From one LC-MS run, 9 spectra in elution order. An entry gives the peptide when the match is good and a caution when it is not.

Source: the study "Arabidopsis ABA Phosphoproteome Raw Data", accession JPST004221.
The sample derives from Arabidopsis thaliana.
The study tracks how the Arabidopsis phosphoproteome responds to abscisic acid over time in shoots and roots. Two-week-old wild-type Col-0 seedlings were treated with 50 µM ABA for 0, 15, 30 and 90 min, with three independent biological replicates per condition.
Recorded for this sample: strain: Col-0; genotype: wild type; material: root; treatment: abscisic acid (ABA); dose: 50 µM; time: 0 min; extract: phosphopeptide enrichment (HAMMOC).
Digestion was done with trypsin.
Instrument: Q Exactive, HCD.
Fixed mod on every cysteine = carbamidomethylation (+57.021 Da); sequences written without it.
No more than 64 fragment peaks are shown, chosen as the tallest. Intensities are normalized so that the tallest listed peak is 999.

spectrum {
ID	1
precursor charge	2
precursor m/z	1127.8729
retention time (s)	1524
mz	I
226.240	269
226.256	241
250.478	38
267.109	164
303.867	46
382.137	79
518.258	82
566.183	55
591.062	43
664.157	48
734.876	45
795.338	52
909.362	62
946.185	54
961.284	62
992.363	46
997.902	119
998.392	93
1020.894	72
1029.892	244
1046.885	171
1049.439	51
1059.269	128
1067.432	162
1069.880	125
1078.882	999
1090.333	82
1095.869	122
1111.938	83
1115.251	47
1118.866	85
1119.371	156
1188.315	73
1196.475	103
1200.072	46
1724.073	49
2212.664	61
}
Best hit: HEDS(ph)DS(ph)DIEGTDM(ox)ENQEK 90%
Precursor error: +0.8 ppm
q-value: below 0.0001
Measured neutral mass: 2253.731 Da
Stretches of unproven order: H1-E2, S4-D5, S6-D7, G10-T11, D12-E14, N15-K18
Marked peaks:
* 1078.882 = parent-H3PO4(2+)
* 267.109 = b2
* 1067.432 = y9
* 1119.371 = parent-H2O(2+)+i
* 1059.269 = b8
* 1095.869 = parent-CH4SO(2+)
* 1196.475 = y10
* 1118.866 = parent-H2O(2+)
* 1090.333 = b9-H3PO4
* 518.258 = y4
* 382.137 = b3
* 1188.315 = b9
* 909.362 = y7
* 566.183 = b5-H3PO4
* 946.185 = b7
* 664.157 = b5

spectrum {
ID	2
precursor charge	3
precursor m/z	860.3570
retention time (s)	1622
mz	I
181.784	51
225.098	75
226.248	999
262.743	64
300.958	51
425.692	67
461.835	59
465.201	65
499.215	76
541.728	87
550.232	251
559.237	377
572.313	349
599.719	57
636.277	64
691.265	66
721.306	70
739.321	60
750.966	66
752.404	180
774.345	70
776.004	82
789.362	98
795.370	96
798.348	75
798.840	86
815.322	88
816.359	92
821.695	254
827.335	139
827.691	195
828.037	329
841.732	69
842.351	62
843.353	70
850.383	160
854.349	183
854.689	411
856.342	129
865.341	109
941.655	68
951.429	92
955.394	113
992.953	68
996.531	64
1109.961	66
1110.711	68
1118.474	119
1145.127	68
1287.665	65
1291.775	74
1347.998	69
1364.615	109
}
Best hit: HSHHHHSSST(ph)PSSAATPT(ph)PTAGAR 30% / HSHHHHS(ph)SSTPSSAATPT(ph)PTAGAR 20% / HSHHHHSS(ph)STPSSAATPT(ph)PTAGAR 20% / HSHHHHSSS(ph)TPSSAATPT(ph)PTAGAR 10%
Measured neutral mass: 2578.049 Da
Marked peaks, taking the likeliest candidate:
* 854.689 = parent-NH3(3+)
* 559.237 = b10-H3PO4(2+)
* 572.313 = y6
* 827.691 = parent-H3PO4(3+)
* 854.349 = parent-H2O(3+)
* 752.404 = y8-H3PO4
* 850.383 = y8
* 856.342 = b16-H2O(2+)
* 1118.474 = b22-H3PO4(2+)
* 955.394 = b18-H3PO4(2+)
* 865.341 = b16(2+)
* 1364.615 = y14
* 951.429 = y9
* 816.359 = b16-H3PO4(2+)
* 499.215 = b4
* 225.098 = b2
* 425.692 = y8(2+)
* 691.265 = b12-H2O(2+)
* 465.201 = b8-H2O(2+)
* 636.277 = b5
* 842.351 = b7-H2O

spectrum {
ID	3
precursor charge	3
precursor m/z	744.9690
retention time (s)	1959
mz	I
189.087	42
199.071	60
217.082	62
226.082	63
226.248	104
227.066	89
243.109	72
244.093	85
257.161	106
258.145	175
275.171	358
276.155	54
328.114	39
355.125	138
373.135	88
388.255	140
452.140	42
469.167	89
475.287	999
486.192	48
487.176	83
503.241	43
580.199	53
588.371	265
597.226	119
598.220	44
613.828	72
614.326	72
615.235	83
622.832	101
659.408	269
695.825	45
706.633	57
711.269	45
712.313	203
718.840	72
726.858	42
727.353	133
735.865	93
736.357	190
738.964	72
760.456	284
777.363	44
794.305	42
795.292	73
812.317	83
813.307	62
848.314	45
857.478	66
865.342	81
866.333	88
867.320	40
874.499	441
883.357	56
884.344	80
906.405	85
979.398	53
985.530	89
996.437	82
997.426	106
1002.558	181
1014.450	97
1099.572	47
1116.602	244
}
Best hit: DTEAKS(ph)EEEEVEDKEEEK 80% / DT(ph)EAKSEEEEVEDKEEEK 10%
Measured neutral mass: 2231.885 Da
Marked peaks, taking the likeliest candidate:
* 712.313 = parent-H3PO4(3+)
* 258.145 = y2-H2O
* 906.405 = y7
* 738.964 = parent-H2O(3+)
* 217.082 = b2
* 199.071 = b2-H2O
* 276.155 = y2
* 777.363 = y6
* 503.241 = y8(2+)
* 189.087 = a2
* 328.114 = b3-H2O
Apparently also in the isolation window: EDQNQNTAISIQK (2+, m/z 744.87): y2 275.171, b3 373.135, y3 388.255, y4 475.287, b4 487.176, y5 588.371, b5 615.235, y6 659.408, y7 760.456, y8 874.499, y9 1002.558, b9 1014.450, y10 1116.602

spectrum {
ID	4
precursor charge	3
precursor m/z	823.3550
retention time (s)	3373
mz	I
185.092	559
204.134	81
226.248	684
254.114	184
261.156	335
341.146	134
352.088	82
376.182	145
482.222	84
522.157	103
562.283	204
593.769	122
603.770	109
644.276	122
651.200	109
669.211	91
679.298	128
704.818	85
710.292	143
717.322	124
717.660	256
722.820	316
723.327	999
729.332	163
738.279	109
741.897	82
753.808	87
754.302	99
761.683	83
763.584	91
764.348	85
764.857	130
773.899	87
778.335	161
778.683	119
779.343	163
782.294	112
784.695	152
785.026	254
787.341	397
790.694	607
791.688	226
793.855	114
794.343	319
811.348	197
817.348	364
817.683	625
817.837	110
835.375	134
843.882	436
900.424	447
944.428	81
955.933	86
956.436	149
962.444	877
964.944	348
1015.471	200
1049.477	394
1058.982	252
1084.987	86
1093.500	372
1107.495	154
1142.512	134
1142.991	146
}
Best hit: SPS(ph)STELLESGNHSPTSDSVDGGK 85% / SPSS(ph)TELLESGNHSPTSDSVDGGK 5% / S(ph)PSSTELLESGNHSPTSDSVDGGK 5%
Precursor error: +1.8 ppm
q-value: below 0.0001
Measured neutral mass: 2467.043 Da
Stretches of unproven order: G11-N12, P15-T16, S17-D18, S19-V20, G23-K24
Marked peaks, taking the likeliest candidate:
* 962.444 = y10
* 817.683 = parent-NH3(3+)
* 790.694 = parent-H3PO4(3+)
* 185.092 = b2
* 900.424 = y18(2+)
* 843.882 = y17(2+)
* 787.341 = y16(2+)
* 1049.477 = y11
* 1093.500 = y22-H3PO4(2+)
* 817.348 = parent-H2O(3+)
* 964.944 = y19(2+)
* 261.156 = y3
* 794.343 = y23(3+)
* 722.820 = y15(2+)
* 1058.982 = y21(2+)
* 562.283 = y6
* 1015.471 = y20(2+)
* 254.114 = b3-H3PO4
* 778.335 = y16-H2O(2+)
* 956.436 = y19-NH3(2+)
* 376.182 = y4
* 710.292 = b13(2+)
* 341.146 = b4-H3PO4
* 835.375 = y17-NH3(2+)
* 679.298 = y14(2+)
* 593.769 = y12(2+)
* 782.294 = b7
* 651.200 = b6-H2O
* 522.157 = b5-H2O
* 754.302 = a7
* 669.211 = b6
* 753.808 = b14(2+)
* 955.933 = y19-H2O(2+)
* 704.818 = b14-H3PO4(2+)
* 764.348 = y8
* 352.088 = b3
* 204.134 = y2
* 944.428 = y10-H2O

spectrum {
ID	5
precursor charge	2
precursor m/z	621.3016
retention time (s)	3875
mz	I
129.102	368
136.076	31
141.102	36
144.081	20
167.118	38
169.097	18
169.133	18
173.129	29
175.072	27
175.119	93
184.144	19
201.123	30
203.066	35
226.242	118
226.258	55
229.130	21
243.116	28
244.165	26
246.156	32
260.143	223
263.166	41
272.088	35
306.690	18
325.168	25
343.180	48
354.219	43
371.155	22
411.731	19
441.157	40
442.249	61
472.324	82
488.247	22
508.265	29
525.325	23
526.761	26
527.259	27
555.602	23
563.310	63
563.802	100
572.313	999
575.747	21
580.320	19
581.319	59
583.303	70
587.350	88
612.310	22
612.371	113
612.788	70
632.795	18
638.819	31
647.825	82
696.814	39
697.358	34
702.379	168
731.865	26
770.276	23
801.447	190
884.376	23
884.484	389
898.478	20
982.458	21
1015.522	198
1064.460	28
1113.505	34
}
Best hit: KMT(ph)VDDLIAR 99%
Precursor error: -0.0 ppm
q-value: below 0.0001
Measured neutral mass: 1240.589 Da
Stretches of unproven order: none
Marked peaks:
* 572.313 = parent-H3PO4(2+)
* 884.484 = y8-H3PO4
* 260.143 = b2
* 1015.522 = y9-H3PO4
* 801.447 = y7
* 702.379 = y6
* 175.119 = y1
* 587.350 = y5
* 472.324 = y4
* 612.788 = parent-NH3(2+)
* 442.249 = b4-H3PO4
* 343.180 = b3-H3PO4
* 441.157 = b3
* 1113.505 = y9
* 246.156 = y2
* 508.265 = y9-H3PO4(2+)
* 243.116 = b2-NH3
* 770.276 = b6
* 229.130 = y2-NH3
* 982.458 = y8
* 898.478 = b8-H3PO4

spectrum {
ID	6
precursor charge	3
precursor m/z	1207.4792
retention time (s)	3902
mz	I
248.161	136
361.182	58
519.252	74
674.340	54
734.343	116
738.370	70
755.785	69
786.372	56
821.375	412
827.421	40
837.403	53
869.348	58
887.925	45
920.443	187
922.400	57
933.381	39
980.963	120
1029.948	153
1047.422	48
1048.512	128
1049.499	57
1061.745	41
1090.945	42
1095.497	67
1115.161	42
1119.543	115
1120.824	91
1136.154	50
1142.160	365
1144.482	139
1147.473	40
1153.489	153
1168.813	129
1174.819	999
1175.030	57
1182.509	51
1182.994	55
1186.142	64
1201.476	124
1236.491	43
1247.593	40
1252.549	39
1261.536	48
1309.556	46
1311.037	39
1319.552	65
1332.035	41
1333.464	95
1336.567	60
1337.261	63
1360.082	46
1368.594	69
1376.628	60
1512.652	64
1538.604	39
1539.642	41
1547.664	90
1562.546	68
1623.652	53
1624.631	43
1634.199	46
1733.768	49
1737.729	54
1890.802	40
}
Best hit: ALESM(ox)MKDES(ph)DGGDGETES(ph)QRLDEEEQTVTK 55% / ALESM(ox)MKDES(ph)DGGDGETESQRLDEEEQT(ph)VTK 10% / ALES(ph)M(ox)MKDESDGGDGETES(ph)QRLDEEEQTVTK 10%
Measured neutral mass: 3619.416 Da
Marked peaks, taking the likeliest candidate:
* 1174.819 = parent-H3PO4(3+)
* 1029.948 = y17(2+)
* 1144.482 = y20(2+)
* 248.161 = y2
* 1201.476 = parent-H2O(3+)
* 980.963 = y17-H3PO4(2+)
* 1333.464 = b11
* 738.370 = y12(2+)
* 1562.546 = b14
* 1095.497 = y20-H3PO4(2+)
* 1186.142 = parent-CH4SO(3+)
* 922.400 = b8
* 674.340 = y11(2+)
* 837.403 = y14-H3PO4(2+)
* 887.925 = y15-H3PO4(2+)

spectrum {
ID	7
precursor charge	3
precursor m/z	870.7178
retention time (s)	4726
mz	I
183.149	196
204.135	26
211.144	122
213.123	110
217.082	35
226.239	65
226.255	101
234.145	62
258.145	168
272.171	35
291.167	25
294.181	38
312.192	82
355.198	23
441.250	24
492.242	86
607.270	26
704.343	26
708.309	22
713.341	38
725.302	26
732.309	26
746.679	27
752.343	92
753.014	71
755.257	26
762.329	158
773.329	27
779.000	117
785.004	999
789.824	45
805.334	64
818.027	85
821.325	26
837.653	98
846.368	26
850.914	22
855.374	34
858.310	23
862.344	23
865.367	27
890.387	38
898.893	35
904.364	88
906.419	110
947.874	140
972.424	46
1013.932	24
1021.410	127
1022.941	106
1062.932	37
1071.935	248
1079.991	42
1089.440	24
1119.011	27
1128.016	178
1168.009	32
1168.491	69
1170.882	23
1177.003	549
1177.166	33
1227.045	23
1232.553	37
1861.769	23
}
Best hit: SAVPLTFSGGDDFSRS(ph)PTTDSNSGK 80% / SAVPLTFSGGDDFS(ph)RSPTTDSNSGK 20%
Measured neutral mass: 2609.132 Da
Marked peaks, taking the likeliest candidate:
* 785.004 = y22(3+)
* 1177.003 = y22(2+)
* 1071.935 = y20(2+)
* 183.149 = int(PL-CO)
* 1128.016 = y22-H3PO4(2+)
* 258.145 = b3
* 947.874 = y18(2+)
* 1021.410 = y19(2+)
* 211.144 = int(PL)
* 906.419 = y9
* 1022.941 = y20-H3PO4(2+)
* 904.364 = y17(2+)
* 492.242 = y5
* 818.027 = y23(3+)
* 312.192 = int(PLT)
* 1168.491 = y22-NH3(2+)
* 972.424 = y19-H3PO4(2+)
* 789.824 = y14(2+)
* 294.181 = int(PLT-H2O)
* 1062.932 = y20-H2O(2+)
* 217.082 = int(TD)
* 898.893 = y18-H3PO4(2+)
* 855.374 = y17-H3PO4(2+)
* 204.135 = y2
* 607.270 = y6
* 732.309 = y13(2+)
* 291.167 = y3
* 355.198 = b4

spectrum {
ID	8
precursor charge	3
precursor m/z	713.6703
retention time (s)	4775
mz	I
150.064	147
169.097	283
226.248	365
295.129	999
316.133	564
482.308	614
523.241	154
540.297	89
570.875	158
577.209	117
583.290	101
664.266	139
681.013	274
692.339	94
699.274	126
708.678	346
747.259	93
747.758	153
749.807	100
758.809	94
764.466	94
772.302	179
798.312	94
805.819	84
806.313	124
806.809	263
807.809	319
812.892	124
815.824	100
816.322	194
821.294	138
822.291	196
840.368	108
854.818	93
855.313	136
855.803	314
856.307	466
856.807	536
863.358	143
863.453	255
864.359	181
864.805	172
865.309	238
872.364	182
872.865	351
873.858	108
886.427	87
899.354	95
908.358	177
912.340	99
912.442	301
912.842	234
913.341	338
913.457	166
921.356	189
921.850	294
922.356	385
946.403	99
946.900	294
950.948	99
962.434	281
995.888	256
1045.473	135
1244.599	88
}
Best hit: PAM(ox)PGLVSVKT(ph)PSDT(ph)PPLR 60% / PAM(ox)PGLVSVKT(ph)PS(ph)DTPPLR 25%
Measured neutral mass: 2137.989 Da
Marked peaks, taking the likeliest candidate:
* 482.308 = y4
* 316.133 = b3
* 912.442 = y16(2+)
* 169.097 = b2
* 962.434 = y8
* 681.013 = parent-H3PO4(3+)
* 863.453 = y16-H3PO4(2+)
* 523.241 = y9-H3PO4(2+)
* 1045.473 = y9-H3PO4
* 583.290 = b6
* 692.339 = parent-CH4SO(3+)
* 540.297 = b11-H3PO4(2+)

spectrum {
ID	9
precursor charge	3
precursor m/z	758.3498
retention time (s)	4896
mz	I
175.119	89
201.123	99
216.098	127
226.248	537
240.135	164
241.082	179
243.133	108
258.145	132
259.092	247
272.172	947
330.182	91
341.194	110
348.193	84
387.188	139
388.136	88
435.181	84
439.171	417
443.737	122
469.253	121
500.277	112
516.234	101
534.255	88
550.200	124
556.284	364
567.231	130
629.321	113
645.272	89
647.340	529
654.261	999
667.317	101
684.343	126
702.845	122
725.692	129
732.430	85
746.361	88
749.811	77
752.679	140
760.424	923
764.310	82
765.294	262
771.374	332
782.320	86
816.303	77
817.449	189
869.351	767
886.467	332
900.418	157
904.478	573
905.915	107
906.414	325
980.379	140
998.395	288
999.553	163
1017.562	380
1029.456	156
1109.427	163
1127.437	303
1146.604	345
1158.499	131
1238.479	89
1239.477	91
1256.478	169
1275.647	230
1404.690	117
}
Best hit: KEEFLIGSIEEESQSQS(ph)PR 99%
Precursor error: +0.7 ppm
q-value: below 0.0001
Measured neutral mass: 2272.028 Da
Stretches of unproven order: K1-E2
Marked peaks:
* 654.261 = y5
* 272.172 = y2
* 760.424 = b6
* 869.351 = y7
* 904.478 = b8
* 647.340 = b5
* 439.171 = y3
* 1017.562 = b9
* 556.284 = y5-H3PO4
* 1146.604 = b10
* 771.374 = y7-H3PO4
* 886.467 = b8-H2O
* 1127.437 = y9
* 998.395 = y8
* 765.294 = y6-NH3
* 259.092 = int(EE)
* 1275.647 = b11
* 817.449 = b7
* 241.082 = int(EE-H2O)
* 1256.478 = y10
* 240.135 = b2-H2O
* 999.553 = b9-H2O
* 1109.427 = y9-H2O
* 900.418 = y8-H3PO4
* 1029.456 = y9-H3PO4
* 752.679 = parent-NH3(3+)
* 980.379 = y8-H2O
* 387.188 = b3
* 258.145 = b2
* 1158.499 = y10-H3PO4
* 567.231 = y4
* 725.692 = parent-H3PO4(3+)
* 216.098 = int(SQ)
* 684.343 = y6-H3PO4
* 550.200 = y4-NH3
* 702.845 = b12(2+)
* 443.737 = b8-H2O(2+)
* 469.253 = y4-H3PO4
* 1404.690 = b12
* 500.277 = b9-H2O(2+)
* 341.194 = y3-H3PO4
* 243.133 = int(IE)
* 201.123 = int(SI)
* 1239.477 = y10-H2O+i
* 175.119 = y1
* 1238.479 = y10-H2O
* 388.136 = int(EEE)
* 534.255 = b4
* 746.361 = b13(2+)
* 782.320 = y6
* 732.430 = a6
* 435.181 = y7(2+)
* 764.310 = y6-H2O